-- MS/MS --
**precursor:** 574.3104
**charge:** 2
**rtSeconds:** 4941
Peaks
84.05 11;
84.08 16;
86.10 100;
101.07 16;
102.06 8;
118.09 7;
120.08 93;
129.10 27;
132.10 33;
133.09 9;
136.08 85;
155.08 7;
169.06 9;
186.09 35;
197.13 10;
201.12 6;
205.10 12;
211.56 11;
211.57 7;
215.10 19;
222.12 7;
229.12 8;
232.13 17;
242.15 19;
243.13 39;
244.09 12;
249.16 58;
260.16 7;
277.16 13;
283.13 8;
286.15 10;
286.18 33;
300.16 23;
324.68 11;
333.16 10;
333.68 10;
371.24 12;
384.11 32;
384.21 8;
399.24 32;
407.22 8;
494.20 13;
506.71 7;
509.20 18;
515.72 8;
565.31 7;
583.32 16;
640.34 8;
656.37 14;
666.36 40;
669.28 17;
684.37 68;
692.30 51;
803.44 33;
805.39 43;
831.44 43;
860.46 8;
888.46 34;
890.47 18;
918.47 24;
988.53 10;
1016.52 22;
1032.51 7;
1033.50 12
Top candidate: RELPSTFGQL (prob. 99%)
Calculated mass: 1146.6033 Da; Share of listed intensity explained: 54%; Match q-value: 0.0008; From protein: Leucine-rich repeat-containing protein 57 (LRRC57, Q8N9N7); Residues: 98-107; Taxon: Homo sapiens; Measured neutral mass: 1146.606 Da; Stretches of unproven order: R1-E2, P4-S5
Peak identities:
86.10 imm(L/I)
120.08 imm(F)
684.37 b6
831.44 b7
666.36 b6-H2O
243.13 y2-NH3
186.09 internal GQ
888.46 b8
803.44 a7
132.10 y1
399.24 b3
300.16 y3-NH3
1016.52 b9
242.15 y2-H2O
583.32 b5
101.07 imm(Q)
656.37 a6
371.24 a3
205.10 internal FG
84.05 imm(E-H2O)
333.68 b6-H2O²⁺
286.15 b2
333.16 internal FGQ
988.53 a9
102.06 imm(E)
407.22 b7-H2O²⁺
860.46 a8
260.16 y2
Looks chimeric with: REYQDLLNV (2+), giving y1 118.09, y2 232.13, b5 692.30, b6 805.39, b7 918.47, b8 1032.51

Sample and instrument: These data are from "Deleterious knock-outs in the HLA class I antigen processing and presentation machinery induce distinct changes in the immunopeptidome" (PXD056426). organism=Homo sapiens. Experimental condition: strain: HAP1; material: cultured cells; extract: HLA class I immunopeptides (W6/32 immunoprecipitation). No digest: the peptides were measured without adding a protease. Run on Q Exactive HF, fragmented with HCD.